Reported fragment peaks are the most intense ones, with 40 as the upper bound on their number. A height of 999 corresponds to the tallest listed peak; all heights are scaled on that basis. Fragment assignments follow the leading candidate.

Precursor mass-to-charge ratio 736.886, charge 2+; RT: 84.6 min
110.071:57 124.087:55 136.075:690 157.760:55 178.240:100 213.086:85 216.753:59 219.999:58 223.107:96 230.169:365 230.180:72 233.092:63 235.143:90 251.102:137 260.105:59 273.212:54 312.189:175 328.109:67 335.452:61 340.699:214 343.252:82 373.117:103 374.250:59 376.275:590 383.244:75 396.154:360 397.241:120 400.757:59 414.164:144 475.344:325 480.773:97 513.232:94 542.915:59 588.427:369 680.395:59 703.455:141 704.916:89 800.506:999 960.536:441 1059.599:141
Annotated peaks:
ion	m/z
y5	800.506
imm Y	136.075
y1	376.275
y6	960.536
y3	588.427
tag ion	230.169
b3-H2O	396.154
y2	475.344
b3	414.164
y4	703.455
y7	1059.599
b2	251.102
int C[Carbamidomethyl]PD	373.117
y6++	480.773
a2	223.107
b4	513.232
int PD	213.086
b2-H2O	233.092
int VC[Carbamidomethyl]	260.105
y5++	400.757
Best candidate: YSYVC[Carbamidomethyl]PDLVK[TMT6plex]
Certainty: near certain, 99%
Modifications: carbamidomethylation on C5 and a TMT 6/10/11-plex tag on K10
Formula: C65[13C]4H106N13[15N]O19S
Matched intensity: 76%
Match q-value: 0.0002
Protein match: Actin related protein 3 (ACTR3, A0ABI7YX96)
Location: 401-410
Organism: Felis catus
Order not shown by the fragments: Y1-S2

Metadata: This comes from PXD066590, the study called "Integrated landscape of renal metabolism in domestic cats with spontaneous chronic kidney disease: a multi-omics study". Species: Felis catus. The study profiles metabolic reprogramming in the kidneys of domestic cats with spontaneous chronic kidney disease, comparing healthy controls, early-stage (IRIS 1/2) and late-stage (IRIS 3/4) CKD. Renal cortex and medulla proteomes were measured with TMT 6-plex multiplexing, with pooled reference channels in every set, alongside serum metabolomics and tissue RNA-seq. Conditions of this sample: material: kidney cortex. Digested with trypsin. Acquisition was done on Orbitrap Fusion Lumos.